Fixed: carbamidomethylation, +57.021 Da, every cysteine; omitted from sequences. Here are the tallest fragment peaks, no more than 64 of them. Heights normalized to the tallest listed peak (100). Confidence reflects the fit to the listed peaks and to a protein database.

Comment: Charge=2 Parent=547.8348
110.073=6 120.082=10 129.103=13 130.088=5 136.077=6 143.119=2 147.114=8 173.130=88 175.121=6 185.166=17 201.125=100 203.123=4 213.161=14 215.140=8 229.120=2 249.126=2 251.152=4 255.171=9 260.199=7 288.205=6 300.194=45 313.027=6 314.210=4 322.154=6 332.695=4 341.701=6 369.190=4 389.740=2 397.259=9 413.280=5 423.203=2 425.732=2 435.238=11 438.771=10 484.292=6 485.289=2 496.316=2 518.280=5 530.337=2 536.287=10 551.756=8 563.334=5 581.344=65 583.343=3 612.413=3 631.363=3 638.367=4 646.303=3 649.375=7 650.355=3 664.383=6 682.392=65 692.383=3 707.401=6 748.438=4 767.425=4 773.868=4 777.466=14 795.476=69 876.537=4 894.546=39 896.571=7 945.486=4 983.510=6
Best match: SLVLTPSHIK
Probability: 99%
Modifications: none; Formula: C50H87N13O14; Theoretical neutral mass: 1093.6495 Da; Precursor error: +5.0 ppm; Bond coverage: 8 of 9; Observed mass: 1093.655 Da
Matched peaks: {"110.07": "immonium H", "129.10": "y1-H2O+", "130.09": "y1-NH3+", "147.11": "y1+", "173.13": "a2+", "185.17": "int LV-CO", "201.13": "b2+", "213.16": "int LV", "215.14": "int LT", "251.15": "int HI", "260.20": "y2+", "300.19": "b3+", "314.21": "int VLT", "322.15": "int PSH", "332.70": "y6-H2O++", "341.70": "y6++", "397.26": "y3+", "413.28": "b4+", "423.20": "int TPSH", "435.24": "int PSHI", "438.77": "y8-H2O++", "484.29": "y4+", "496.32": "b5-H2O+", "563.33": "y5-H2O+", "581.34": "y5+", "664.38": "y6-H2O+", "682.39": "y6+", "777.47": "y7-H2O+", "795.48": "y7+", "876.54": "y8-H2O+", "894.55": "y8+"}

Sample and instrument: Material from Homo sapiens was analysed. Fragmented using HCD.